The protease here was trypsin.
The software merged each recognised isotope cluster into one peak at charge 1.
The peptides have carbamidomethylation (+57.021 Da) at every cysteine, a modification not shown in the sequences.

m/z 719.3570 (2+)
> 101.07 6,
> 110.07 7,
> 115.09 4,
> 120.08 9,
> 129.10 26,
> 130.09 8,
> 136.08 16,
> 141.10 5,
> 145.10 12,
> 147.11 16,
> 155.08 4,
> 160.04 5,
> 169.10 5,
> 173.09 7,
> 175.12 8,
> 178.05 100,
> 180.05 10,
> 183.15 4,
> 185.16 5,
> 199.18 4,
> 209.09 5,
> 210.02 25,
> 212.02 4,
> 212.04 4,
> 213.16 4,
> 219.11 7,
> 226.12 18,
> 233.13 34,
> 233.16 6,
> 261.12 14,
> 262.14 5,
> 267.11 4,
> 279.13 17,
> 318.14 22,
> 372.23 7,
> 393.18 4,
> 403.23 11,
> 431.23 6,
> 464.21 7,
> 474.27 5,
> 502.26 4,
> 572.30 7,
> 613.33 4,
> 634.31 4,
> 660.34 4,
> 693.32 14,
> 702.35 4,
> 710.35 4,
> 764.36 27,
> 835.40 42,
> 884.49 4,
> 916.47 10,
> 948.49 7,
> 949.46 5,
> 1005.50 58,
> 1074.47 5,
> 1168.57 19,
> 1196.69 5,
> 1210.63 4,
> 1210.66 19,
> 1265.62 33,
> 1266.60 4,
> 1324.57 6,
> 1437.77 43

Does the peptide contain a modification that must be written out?
No reportable modification.

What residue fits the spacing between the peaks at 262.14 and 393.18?
Gap of 131.04 observed, consistent with residue mass 131.04 for methionine (M).

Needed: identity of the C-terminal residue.
Residue: lysine (K).

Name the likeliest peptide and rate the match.
TAPYGLAATQAMDK - 0.99

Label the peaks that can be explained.
m/z 101.07: Q immonium
m/z 129.10: y1-H2O
m/z 130.09: y1-NH3
m/z 136.08: Y immonium
m/z 145.10: a2
m/z 147.11: y1
m/z 155.08: b2-H2O
m/z 173.09: b2
m/z 262.14: y2
m/z 318.14: int PYG
m/z 393.18: y3
m/z 431.23: int PYGL
m/z 464.21: y4
m/z 502.26: int PYGLA
m/z 693.32: y6
m/z 710.35: parent-H2O 2+
m/z 764.36: y7
m/z 835.40: y8
m/z 948.49: y9
m/z 1005.50: y10
m/z 1168.57: y11
m/z 1265.62: y12

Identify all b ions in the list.
b2.

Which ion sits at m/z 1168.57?
What appears at m/z 1168.57 is y11, namely the last 11 residues (YGLAATQAMDK), charge 1+.

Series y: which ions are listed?
y1, y2, y3, y4, y6, y7, y8, y9, y10, y11 and y12.

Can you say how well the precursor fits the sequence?
The calculated m/z comes out at 719.3558, for an error of +1.7 ppm.